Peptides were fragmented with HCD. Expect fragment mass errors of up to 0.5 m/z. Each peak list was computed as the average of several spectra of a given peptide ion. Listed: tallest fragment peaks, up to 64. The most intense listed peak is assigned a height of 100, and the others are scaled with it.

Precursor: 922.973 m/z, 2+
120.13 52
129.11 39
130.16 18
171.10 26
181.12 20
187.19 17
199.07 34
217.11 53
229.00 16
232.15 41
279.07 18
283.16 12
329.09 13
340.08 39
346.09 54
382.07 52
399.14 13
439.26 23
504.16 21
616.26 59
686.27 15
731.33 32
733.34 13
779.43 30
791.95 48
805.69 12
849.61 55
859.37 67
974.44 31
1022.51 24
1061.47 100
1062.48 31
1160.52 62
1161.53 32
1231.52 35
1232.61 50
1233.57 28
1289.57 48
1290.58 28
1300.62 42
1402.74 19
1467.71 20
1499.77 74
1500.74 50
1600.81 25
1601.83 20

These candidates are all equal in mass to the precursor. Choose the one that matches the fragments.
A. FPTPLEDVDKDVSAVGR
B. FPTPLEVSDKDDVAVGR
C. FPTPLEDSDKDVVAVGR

Which one? B, FPTPLEVSDKDDVAVGR.

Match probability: 99%
Ion assignments:
mz,ion
217.11,a2
232.15,y2
329.09,b3-NH3
346.09,b3
616.26,y6
731.33,y7
849.61,y16++
859.37,y8
974.44,y9
1061.47,y10
1062.48,y10 M+1
1160.52,y11
1161.53,y11 M+1
1289.57,y12
1290.58,y12 M+1
1402.74,y13
1499.77,y14
1500.74,y14 M+1
1600.81,y15
1601.83,y15 M+1